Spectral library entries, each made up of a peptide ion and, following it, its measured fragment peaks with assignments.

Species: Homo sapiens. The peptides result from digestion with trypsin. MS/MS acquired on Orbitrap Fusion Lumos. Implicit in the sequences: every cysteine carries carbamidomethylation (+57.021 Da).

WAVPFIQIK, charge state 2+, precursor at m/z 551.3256
105.443	5	?
106.864	4	?
110.071	6	?
115.464	4	?
120.080	18	F immonium
124.245	5	?
126.915	5	?
129.101	10	y1-H2O
130.065	14	?
130.087	9	y1-NH3
136.075	26	?
138.657	5	?
147.112	8	y1
158.096	7	?
159.091	30	W immonium
161.687	8	?
170.060	9	?
178.191	30	?
204.134	15	?
206.742	6	?
225.299	9	?
230.129	36	a2
239.095	8	?
241.096	18	?
258.123	99	b2
262.016	6	?
333.014	8	?
357.192	9	b3
373.233	19	y6²⁺
486.271	18	PFIQ internal
486.887	8	?
501.339	10	y4
599.358	8	PFIQI internal
648.409	9	y5
728.442	9	?
745.460	100	y6
812.462	9	?
844.529	28	y7
915.561	18	y8
937.670	8	?
946.048	9	?
Conf.: confident

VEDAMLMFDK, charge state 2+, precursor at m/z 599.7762
120.080	56	F immonium
129.102	15	y1-H2O
136.075	14	?
147.112	15	y1
149.125	21	?
149.132	21	?
149.163	9	?
149.174	9	?
157.133	16	?
173.128	8	?
175.119	26	?
182.128	14	?
183.112	27	?
185.128	11	?
199.180	83	?
200.139	35	?
201.123	100	a2
203.084	7	?
205.097	19	?
210.123	8	?
215.139	8	?
217.136	7	?
227.175	57	?
228.133	29	?
229.118	58	b2
234.125	8	?
245.132	12	?
249.123	11	?
259.094	9	?
260.105	7	?
262.139	16	y2
272.161	10	?
277.117	18	?
288.204	11	?
318.112	30	DAM internal
336.138	12	?
341.219	14	?
343.233	7	?
344.145	19	b3
353.145	11	?
379.178	7	?
403.228	13	?
409.209	36	y3
431.198	19	DAML internal
433.191	9	?
444.211	7	?
464.227	11	?
470.223	8	?
515.329	21	?
516.322	8	?
535.265	27	?
537.313	16	?
540.248	36	y4
551.330	45	?
562.235	8	?
570.304	14	?
590.367	18	?
629.396	7	?
631.364	7	?
648.349	23	?
649.350	26	?
653.331	28	y5
707.422	7	?
719.387	35	?
720.389	40	?
721.402	18	?
727.398	7	?
731.421	11	?
740.409	15	?
743.442	16	?
744.413	41	?
784.371	28	y6
790.422	34	?
791.427	57	?
808.466	19	?
811.450	11	?
841.417	18	?
855.409	24	y7
857.523	24	?
858.444	83	?
861.453	24	?
862.463	48	?
863.454	12	?
866.415	7	?
921.546	15	?
954.503	11	?
969.421	11	?
969.613	14	?
970.434	97	y8
970.621	19	?
971.507	96	?
972.527	49	?
993.502	11	?
1012.524	11	?
1013.511	33	?
1050.532	20	?
1081.477	13	y9-H2O
1084.584	17	?
1085.569	10	?
1099.476	44	y9
Conf.: confident

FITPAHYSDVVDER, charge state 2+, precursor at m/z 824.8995
136.076	8	Y immonium
136.897	6	?
147.113	5	?
149.113	7	?
149.123	23	?
149.161	27	?
149.172	7	?
161.936	5	?
167.247	6	?
175.119	16	y1
203.104	6	?
215.139	8	?
223.106	8	?
227.363	6	?
233.165	10	a2
251.103	9	?
261.129	8	?
261.159	11	b2
304.162	22	y2
325.855	7	?
366.131	20	YSD internal
377.422	6	?
475.220	8	?
494.235	6	?
515.701	7	?
560.247	8	?
563.352	8	?
637.404	7	?
644.306	10	y11²⁺
695.313	9	?
733.462	8	?
759.475	8	?
760.482	100	?
807.402	9	?
819.386	12	y7
904.438	14	?
950.437	8	?
952.966	13	?
982.449	16	y8
1287.600	12	y11
Conf.: confident